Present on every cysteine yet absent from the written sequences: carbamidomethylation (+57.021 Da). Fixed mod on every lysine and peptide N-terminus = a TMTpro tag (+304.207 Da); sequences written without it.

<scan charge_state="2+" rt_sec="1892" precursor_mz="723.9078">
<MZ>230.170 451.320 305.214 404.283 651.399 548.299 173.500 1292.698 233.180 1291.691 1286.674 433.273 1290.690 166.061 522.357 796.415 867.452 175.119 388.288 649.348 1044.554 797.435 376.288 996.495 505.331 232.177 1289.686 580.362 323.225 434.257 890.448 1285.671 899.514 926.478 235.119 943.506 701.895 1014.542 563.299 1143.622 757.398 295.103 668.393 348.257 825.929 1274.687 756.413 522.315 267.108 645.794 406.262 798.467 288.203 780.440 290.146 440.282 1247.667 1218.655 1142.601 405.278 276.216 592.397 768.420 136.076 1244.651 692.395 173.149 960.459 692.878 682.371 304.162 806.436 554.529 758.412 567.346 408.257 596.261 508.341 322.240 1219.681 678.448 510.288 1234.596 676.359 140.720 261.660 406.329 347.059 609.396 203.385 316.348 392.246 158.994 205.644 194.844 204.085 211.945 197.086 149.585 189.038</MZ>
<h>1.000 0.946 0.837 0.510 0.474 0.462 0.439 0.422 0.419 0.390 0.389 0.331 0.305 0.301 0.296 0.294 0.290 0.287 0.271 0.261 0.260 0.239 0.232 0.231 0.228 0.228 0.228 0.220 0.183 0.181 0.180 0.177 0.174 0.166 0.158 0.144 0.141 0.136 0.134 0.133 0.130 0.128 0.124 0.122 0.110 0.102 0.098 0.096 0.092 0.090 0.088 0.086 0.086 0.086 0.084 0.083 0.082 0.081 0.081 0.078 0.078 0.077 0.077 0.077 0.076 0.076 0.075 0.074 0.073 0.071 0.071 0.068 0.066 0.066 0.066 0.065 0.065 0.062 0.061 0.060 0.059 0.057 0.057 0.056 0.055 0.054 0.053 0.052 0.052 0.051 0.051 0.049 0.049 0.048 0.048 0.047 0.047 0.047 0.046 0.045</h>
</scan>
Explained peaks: 451.320: y(1); 580.362: y(2); 651.399: y(3); 798.467: y(4); 899.514: y(5); 1014.542: y(6); 433.273: b(1); 548.299: b(2); 649.348: b(3); 796.415: b(4); 867.452: b(5); 996.495: b(6); 405.278: a(1); 768.420: a(4); 305.214: tag ion
Rank 1: QDTFAEK, 99%
Modifications: only the fixed ones
Intensity explained: 29%
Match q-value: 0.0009
Neutral mass: 1445.801 Da
Order taken from the database: none

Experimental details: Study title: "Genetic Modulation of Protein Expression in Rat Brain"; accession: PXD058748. The sample is from Rattus norvegicus. Conditions of this sample: material: whole brain. The proteins underwent trypsin digestion. Fragmentation: HCD; instrument: Orbitrap Fusion.